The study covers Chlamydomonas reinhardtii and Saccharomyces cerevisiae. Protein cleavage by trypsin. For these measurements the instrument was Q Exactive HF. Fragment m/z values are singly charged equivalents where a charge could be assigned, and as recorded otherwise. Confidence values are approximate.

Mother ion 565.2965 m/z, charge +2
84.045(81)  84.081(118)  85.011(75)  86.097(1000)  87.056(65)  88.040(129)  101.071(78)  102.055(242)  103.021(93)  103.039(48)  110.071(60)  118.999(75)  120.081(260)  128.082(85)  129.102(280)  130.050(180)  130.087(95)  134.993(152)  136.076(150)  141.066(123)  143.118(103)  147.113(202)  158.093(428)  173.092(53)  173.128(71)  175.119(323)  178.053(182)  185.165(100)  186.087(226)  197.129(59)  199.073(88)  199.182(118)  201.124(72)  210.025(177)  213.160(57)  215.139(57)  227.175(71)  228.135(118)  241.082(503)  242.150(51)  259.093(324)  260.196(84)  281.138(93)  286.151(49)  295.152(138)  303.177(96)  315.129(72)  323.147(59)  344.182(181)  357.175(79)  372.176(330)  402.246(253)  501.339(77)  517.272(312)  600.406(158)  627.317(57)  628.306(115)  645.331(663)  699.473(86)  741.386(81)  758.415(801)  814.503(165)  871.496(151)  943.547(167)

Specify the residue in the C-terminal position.
Arginine (R).

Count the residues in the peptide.
Residue count: 9.

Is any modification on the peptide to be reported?
Yes. Present: acetylation on the N-terminus.

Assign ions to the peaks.
y1 at 175.119 | y2 at 303.177 | y3 at 402.246 | y4 at 517.272 | y5 at 645.331 | y6 at 758.415 | y7 at 871.496 | b1 at 130.050 | b2 at 259.093 | b3 at 372.176 | y1-NH3 at 158.093 | y2-NH3 at 286.151 | y5-H2O at 627.317 | y5-NH3 at 628.306 | y6-NH3 at 741.386 | b2-H2O at 241.082 | a1 at 102.055 | a3 at 344.182 | IL-CO internal at 199.182 | IL internal at 227.175 | VQ internal at 228.135 | LQ internal at 242.150 | LQD internal at 357.175 | Imm-E-H2O at 84.045 | Imm-L/I at 86.097 | Imm-D at 88.040 | Imm-Q at 101.071

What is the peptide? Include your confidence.
[Acetyl]-SEILQDVQR
Confidence: 99%
Close rivals: none

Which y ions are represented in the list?
y1, y2, y3, y4, y5, y6 and y7.

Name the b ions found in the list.
b1, b2 and b3.